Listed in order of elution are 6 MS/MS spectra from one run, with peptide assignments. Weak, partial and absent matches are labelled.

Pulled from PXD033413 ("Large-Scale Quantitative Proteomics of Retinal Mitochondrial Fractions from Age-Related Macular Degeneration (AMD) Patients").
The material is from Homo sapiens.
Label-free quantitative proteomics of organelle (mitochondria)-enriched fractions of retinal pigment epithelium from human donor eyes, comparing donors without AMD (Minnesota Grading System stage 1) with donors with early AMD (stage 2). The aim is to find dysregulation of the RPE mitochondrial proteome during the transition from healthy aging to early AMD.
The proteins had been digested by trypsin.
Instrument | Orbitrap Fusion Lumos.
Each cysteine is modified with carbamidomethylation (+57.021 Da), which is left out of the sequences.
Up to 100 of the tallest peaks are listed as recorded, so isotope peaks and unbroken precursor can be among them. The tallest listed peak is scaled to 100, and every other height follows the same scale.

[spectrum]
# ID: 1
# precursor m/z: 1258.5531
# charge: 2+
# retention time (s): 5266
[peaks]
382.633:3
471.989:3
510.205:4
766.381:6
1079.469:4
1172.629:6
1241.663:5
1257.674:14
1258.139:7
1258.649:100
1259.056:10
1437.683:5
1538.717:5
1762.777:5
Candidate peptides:
* FCFDAISHTSPVTLYDCHSMK | uncertain
Assignments: 1762.78 is y(15), 1538.72 is y(13), 1079.47 is b(9)

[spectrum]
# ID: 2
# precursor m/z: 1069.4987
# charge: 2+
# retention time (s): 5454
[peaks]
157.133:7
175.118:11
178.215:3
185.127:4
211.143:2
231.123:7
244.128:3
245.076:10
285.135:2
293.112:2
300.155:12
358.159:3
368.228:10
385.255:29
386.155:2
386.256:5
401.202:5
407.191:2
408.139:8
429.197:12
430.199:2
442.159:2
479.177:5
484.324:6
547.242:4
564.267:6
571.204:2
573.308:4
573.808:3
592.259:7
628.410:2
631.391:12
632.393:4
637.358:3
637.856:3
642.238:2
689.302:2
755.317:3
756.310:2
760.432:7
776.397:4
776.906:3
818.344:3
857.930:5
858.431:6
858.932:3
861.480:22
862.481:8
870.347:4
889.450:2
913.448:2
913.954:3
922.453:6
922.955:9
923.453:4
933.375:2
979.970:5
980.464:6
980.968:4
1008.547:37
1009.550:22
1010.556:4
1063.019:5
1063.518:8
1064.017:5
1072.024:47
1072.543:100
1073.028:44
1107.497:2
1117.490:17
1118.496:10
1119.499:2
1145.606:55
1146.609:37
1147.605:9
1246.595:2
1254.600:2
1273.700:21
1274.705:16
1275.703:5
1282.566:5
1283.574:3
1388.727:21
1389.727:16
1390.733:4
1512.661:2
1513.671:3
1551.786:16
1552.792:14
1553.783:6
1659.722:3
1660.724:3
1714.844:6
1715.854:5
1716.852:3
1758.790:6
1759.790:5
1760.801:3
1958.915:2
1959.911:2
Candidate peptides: unidentified

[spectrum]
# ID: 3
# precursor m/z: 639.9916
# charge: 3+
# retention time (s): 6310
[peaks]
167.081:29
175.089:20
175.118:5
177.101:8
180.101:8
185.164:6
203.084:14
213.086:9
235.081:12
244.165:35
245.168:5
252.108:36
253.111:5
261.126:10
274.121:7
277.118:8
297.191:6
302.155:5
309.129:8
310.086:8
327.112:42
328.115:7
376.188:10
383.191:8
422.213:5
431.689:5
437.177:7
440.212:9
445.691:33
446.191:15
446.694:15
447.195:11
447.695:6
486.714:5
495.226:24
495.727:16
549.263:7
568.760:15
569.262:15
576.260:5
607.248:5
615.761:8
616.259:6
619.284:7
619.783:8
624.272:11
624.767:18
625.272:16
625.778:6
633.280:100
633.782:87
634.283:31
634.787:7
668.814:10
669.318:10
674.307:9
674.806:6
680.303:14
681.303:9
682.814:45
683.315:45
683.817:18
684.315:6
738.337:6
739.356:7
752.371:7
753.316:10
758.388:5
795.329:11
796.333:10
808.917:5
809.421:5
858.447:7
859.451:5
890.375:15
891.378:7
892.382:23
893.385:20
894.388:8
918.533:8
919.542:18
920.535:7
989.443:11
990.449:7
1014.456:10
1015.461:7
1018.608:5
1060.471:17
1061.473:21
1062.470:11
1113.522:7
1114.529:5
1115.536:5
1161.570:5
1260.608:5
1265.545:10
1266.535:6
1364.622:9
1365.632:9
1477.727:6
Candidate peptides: unknown
Some peaks fit a peptide that may have been co-isolated: GFIGPGIDVPAPDMSTGER [z=3] - 175.12 is y(1), 549.26 is y(5), 680.30 is y(6), 795.33 is y(7), 892.38 is y(8), 1060.47 is y(10)

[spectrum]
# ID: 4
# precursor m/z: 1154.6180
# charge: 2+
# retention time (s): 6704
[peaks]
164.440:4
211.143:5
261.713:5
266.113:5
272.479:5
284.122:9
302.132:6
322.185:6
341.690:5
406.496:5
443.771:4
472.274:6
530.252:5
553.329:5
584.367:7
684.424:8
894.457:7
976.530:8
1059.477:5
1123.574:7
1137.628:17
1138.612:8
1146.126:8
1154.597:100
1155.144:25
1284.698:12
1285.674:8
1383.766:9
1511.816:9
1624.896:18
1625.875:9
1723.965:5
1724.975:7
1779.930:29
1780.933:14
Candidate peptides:
* EATVKPFAIDIFPVTNKDFR | probable
Assignments: 1779.93 is y(15), 1780.93 is y(15) M+1, 1511.82 is b(14)-17, 284.12 is b(3)-18, 1123.57 is y(9), 322.19 is y(2), 302.13 is b(3)
Looks chimeric with: LLTSGIVIQVFPLHDSEALKK [z=2] - 472.27 is b(5), 684.42 is b(7), 1624.90 is y(14), 1723.97 is y(15)

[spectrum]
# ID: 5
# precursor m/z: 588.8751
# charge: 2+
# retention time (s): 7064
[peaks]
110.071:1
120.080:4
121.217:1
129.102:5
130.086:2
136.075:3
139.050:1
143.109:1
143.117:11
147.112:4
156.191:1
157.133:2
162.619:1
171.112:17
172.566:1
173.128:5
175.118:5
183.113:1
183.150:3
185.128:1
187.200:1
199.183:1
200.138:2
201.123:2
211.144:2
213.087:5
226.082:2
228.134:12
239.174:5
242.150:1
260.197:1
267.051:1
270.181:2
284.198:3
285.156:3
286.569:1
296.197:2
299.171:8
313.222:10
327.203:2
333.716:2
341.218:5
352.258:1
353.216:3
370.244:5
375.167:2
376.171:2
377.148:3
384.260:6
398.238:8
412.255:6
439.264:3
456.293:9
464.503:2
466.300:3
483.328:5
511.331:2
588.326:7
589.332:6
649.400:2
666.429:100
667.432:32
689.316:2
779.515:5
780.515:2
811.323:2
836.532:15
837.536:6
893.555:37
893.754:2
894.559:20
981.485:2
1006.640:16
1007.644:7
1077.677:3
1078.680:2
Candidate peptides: not identified

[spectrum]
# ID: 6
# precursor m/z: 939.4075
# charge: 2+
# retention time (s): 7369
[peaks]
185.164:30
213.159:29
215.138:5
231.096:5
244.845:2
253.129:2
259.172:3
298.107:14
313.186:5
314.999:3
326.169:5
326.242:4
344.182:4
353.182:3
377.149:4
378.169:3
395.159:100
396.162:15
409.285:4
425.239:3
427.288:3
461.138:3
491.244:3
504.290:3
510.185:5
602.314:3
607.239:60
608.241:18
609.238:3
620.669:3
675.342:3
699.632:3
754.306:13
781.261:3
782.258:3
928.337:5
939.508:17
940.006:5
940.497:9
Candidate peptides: unidentified